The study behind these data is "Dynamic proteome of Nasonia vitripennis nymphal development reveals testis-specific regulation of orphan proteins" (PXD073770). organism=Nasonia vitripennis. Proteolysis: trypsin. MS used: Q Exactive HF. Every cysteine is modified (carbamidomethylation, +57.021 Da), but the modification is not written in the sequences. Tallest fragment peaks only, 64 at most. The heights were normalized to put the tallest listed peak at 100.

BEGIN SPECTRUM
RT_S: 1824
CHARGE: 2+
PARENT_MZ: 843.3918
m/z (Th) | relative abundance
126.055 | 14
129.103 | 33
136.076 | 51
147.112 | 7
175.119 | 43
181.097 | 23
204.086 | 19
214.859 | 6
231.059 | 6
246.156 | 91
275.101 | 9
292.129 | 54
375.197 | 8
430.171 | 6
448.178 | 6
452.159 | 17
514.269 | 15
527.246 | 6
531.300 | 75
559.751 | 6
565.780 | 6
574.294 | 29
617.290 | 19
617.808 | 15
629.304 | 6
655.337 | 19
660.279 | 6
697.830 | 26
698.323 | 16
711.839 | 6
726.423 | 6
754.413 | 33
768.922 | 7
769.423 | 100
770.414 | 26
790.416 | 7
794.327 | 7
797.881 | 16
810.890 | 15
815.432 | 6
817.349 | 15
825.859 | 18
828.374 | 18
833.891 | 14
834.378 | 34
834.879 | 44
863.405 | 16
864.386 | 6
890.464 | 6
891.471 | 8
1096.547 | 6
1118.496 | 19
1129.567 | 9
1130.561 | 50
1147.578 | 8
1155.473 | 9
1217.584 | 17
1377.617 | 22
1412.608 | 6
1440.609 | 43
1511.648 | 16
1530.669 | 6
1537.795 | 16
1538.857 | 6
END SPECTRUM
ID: YQCSPGLAYDREAR
P(correct): 99%
Modified residues: only the fixed ones; Elemental formula: C71H108N22O24S; Theoretical neutral mass: 1684.7628 Da; Mass error: +3.7 ppm; Matched intensity: 57%; Bonds covered: 7 of 13; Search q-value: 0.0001; Precursor neutral mass: 1684.769 Da
Assignments: 175.119: y1 | 246.156: y2 | 375.197: y3 | 531.300: y4 | 1147.578: y10 | 574.294: y10++ | 617.808: y11++ | 697.830: y12++ | 292.129: b2 | 452.159: b3 | 1155.473: b10 | 1440.609: b12 | 1511.648: b13 | 514.269: y4-NH3 | 629.304: y5-NH3 | 863.405: y7-NH3 | 1129.567: y10-H2O | 1130.561: y10-NH3 | 565.780: y10-NH3++ | 1217.584: y11-NH3 | 1377.617: y12-NH3 | 275.101: b2-NH3 | 834.378: p-H2O++ | 834.879: p-NH3++ | 617.290: internal PGLAYD | 136.076: imm. Y